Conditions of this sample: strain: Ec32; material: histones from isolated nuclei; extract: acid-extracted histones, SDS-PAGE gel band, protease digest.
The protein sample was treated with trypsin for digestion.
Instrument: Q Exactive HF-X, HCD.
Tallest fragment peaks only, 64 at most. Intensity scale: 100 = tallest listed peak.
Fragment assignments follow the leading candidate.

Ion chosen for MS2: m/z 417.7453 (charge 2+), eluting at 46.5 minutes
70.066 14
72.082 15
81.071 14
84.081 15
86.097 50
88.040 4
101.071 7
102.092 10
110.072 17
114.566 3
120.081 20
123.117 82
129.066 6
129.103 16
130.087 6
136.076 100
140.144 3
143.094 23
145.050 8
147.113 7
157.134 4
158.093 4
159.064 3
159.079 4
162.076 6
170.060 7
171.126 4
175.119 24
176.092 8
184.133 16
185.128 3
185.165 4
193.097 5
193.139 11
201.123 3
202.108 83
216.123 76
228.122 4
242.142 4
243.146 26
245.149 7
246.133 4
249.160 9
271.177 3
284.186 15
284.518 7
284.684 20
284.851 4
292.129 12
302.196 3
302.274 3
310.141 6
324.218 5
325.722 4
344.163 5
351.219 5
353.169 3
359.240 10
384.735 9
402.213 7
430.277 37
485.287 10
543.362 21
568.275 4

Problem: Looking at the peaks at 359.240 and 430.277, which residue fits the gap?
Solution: Spacing 71.037 -> alanine (A), residue mass 71.037.

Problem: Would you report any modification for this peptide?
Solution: Nope.

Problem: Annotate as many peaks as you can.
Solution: 86.097 -> imm. L/I | 101.071 -> a2 | 129.066 -> b2 | 136.076 -> imm. Y | 158.093 -> y1-NH3 | 175.119 -> y1 | 271.177 -> y2-NH3 | 292.129 -> b3 | 359.240 -> y3 | 430.277 -> y4 | 543.362 -> y5

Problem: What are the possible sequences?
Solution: AGYLAALR
Confidence in the match: secure, 99%

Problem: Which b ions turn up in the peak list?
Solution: b2 and b3.

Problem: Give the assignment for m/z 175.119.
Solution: Assignment for m/z 175.119: y1, i.e. the last residue (R), charge 1+.

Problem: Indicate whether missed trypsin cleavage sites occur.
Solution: Missed sites: 0.